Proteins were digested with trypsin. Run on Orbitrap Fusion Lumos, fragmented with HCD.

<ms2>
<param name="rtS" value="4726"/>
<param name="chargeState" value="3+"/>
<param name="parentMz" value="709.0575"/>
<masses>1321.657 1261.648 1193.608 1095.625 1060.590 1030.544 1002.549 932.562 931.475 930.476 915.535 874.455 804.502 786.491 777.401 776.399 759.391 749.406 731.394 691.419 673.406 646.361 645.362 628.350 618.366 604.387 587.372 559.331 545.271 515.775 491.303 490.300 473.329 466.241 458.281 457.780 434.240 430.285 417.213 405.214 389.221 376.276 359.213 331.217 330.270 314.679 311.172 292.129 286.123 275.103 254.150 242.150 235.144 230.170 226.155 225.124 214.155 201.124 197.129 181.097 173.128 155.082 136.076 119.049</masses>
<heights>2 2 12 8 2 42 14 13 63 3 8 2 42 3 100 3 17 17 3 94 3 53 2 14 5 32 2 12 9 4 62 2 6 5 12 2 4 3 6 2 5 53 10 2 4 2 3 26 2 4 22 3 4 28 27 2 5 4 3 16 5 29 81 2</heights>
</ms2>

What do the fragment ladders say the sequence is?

The precursor sits at m/z 709.0575 with charge 3+, so the neutral mass is 2124.151 Da.

The y series goes from the C-terminus, and its starting value is water plus a proton (19.018):
y1 376.276: +357.258 = K(+229.16)
y2 491.303: +115.027 = D
y3 604.387: +113.084 = L/I
y4 691.419: +87.032 = S
y5 804.502: +113.083 = L/I
y6 932.562: +128.060 = Q
y7 1095.625: +163.063 = Y
Delta (MH+ - last y): 1029.53 = a gap (residues unknown)

b ladder as read from the N-terminus, with a proton (1.007) as the base:
b1 359.213: +358.206 = E with the terminal +229.16
b2 458.281: +99.068 = V
b3 559.331: +101.050 = T
b4 646.361: +87.030 = S
b5 777.401: +131.040 = M
b6 874.455: +97.054 = P
b7 931.475: +57.020 = G
b8 1030.544: +99.069 = V
b9 1193.608: +163.064 = Y
b10 1321.657: +128.049 = Q

The matching peptide is [+229.1629]-EVTSMPGVYQLSIDK[+229.1629]; 2124.154 Da is its calculated mass. The steps do not tell L from I, so the letters chosen there are not shown by the ladders.

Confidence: 99%
Matched peaks:
376.276,y1 +K[+229.1629]
491.303,y2 +D
604.387,y3 +I
691.419,y4 +S
804.502,y5 +L
932.562,y6 +Q
1095.625,y7 +Y
359.213,b1 +[+229.1629]-E
458.281,b2 +V
559.331,b3 +T
646.361,b4 +S
777.401,b5 +M
874.455,b6 +P
931.475,b7 +G
1030.544,b8 +V
1193.608,b9 +Y
1321.657,b10 +Q
673.406,y4-18
786.491,y5-18
915.535,y6-17
457.780,y6-18^2
628.350,b4-18
759.391,b5-18
331.217,a1
430.285,a2
618.366,a4
749.406,a5
1002.549,a8
155.082,internal-PG
173.128,internal-VT-28
201.124,internal-VT
214.155,internal-QL-28
242.150,internal-QL
254.150,internal-PGV
286.123,internal-MPG
292.129,internal-YQ
405.214,internal-YQL
417.213,internal-PGVY
545.271,internal-PGVYQ
136.076,imm(Y)
230.170,intact tag